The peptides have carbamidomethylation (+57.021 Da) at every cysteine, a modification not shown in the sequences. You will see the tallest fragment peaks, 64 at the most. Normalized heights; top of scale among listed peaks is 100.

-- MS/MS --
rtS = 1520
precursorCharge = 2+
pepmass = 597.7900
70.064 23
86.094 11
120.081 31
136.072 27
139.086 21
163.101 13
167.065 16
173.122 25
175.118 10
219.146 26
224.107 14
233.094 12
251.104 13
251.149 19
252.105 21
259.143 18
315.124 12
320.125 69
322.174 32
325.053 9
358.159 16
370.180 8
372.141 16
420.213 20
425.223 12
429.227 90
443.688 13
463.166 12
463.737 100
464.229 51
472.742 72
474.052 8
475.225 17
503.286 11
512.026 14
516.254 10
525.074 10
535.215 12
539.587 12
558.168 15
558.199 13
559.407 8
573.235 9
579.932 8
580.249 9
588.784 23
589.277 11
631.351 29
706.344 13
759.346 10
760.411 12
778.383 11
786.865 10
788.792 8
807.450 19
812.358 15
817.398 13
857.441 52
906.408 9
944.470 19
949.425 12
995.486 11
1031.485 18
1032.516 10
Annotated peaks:
| m/z | ion |
|---|---|
| 175.118 | y1 |
| 503.286 | y4 |
| 631.351 | y5 |
| 857.441 | y7 |
| 429.227 | y7²⁺ |
| 944.470 | y8 |
| 472.742 | y8²⁺ |
| 1031.485 | y9 |
| 516.254 | y9²⁺ |
| 251.104 | b2 |
| 906.408 | b8 |
| 420.213 | y7-H2O²⁺ |
| 463.737 | y8-H2O²⁺ |
| 464.229 | y8-NH3²⁺ |
| 233.094 | b2-H2O |
| 320.125 | b3-H2O |
| 588.784 | precursor-H2O²⁺ |
| 589.277 | precursor-NH3²⁺ |
| 70.064 | immonium P |
| 86.094 | immonium L/I |
| 136.072 | immonium Y |
Best candidate: YSSPEQLTNR
Probability: 0.99
Modifications: none
Calculated monoisotopic mass: 1193.5677 Da
Precursor mass error: -1.9 ppm
Explained intensity: 53%
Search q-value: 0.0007
Protein: Putative methionine--tRNA ligase (L484_011249, W9RLU8)
Position in protein: 264-273
Order taken from the database: P4-E5, L7-T8

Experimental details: Sample organism: Morus alba. Recorded for this sample: material: suspension culture cells; extract: total protein, phenol extraction, tryptic digest. Protease for the digest: trypsin. Mass spectrometer: 6550 iFunnel Q-TOF LC/MS. Fragmentation method: CID.